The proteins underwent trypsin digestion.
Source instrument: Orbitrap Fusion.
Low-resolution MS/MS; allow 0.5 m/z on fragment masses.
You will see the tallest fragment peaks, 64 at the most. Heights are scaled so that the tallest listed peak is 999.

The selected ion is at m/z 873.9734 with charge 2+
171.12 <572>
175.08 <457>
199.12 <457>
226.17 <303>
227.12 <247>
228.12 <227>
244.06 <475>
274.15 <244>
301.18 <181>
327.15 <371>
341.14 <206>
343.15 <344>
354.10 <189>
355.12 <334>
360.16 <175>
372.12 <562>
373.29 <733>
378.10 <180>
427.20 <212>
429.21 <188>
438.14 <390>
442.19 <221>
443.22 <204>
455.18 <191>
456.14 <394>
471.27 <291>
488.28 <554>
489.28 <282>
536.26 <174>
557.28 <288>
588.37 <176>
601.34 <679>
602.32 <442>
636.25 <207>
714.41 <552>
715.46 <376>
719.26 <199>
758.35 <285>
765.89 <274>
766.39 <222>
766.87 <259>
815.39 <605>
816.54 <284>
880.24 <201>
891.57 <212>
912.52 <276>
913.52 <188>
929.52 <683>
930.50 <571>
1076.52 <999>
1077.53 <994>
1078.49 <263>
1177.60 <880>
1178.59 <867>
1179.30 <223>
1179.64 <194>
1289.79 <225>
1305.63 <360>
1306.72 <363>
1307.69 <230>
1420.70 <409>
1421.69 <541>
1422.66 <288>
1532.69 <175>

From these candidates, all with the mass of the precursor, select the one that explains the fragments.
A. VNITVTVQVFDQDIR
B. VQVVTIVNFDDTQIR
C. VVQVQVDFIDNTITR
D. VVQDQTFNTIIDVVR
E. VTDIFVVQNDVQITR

D = VVQDQTFNTIIDVVR. Number of matched b and y ions: 3 for A, 4 for B, 5 for C, 15 for D and 2 for E.

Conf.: 99%
Assignments:
175.08 y1
274.15 y2
373.29 y3
488.28 y4
601.34 y5
714.41 y6
815.39 y7
929.52 y8
1076.52 y9
1177.60 y10
1305.63 y11
1420.70 y12
199.12 b2
327.15 b3
442.19 b4
355.12 y3-H2O
471.27 y4-NH3
912.52 y8-NH3
765.89 y13-H2O++
171.12 a2
816.54 y7 iso1
913.52 y8-NH3 iso1
1306.72 y11 iso1